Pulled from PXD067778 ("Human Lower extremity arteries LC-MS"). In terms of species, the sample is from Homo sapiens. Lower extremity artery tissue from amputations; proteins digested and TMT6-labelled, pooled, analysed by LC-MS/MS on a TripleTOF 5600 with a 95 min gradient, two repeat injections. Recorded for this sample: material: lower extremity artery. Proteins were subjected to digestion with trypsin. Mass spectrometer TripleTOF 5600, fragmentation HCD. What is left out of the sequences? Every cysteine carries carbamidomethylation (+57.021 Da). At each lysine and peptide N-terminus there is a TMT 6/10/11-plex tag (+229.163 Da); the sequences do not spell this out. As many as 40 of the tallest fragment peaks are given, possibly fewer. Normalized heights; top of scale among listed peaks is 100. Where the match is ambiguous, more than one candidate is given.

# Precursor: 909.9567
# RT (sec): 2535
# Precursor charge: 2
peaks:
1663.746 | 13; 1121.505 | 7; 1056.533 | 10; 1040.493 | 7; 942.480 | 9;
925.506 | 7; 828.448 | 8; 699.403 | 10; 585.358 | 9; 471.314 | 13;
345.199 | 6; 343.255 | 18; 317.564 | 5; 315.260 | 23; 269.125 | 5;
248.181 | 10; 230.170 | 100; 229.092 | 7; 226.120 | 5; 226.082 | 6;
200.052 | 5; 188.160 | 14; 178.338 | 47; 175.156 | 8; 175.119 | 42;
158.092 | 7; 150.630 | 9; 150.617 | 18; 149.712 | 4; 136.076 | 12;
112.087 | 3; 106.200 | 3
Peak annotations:
m/z 175.119: y(1) +R
m/z 343.255: b(1) +L
m/z 471.314: b(2) +Q
m/z 585.358: b(3) +N
m/z 699.403: b(4) +N
m/z 828.448: b(5) +E
m/z 942.480: b(6) +N
m/z 1056.533: b(7) +N
m/z 158.092: y(1)-NH3
m/z 315.260: a(1)
m/z 112.087: immonium R-NH3
m/z 230.170: whole tag
Best hit: LQNNENNISCVER
Chance of being right: 99%
PTMs: only the fixed ones; Formula: C70[13C]4H124N23[15N]O27S; Calculated mass: 1817.8893 Da; Precursor mass error: +5.2 ppm; Order not shown by the fragments: I8-E12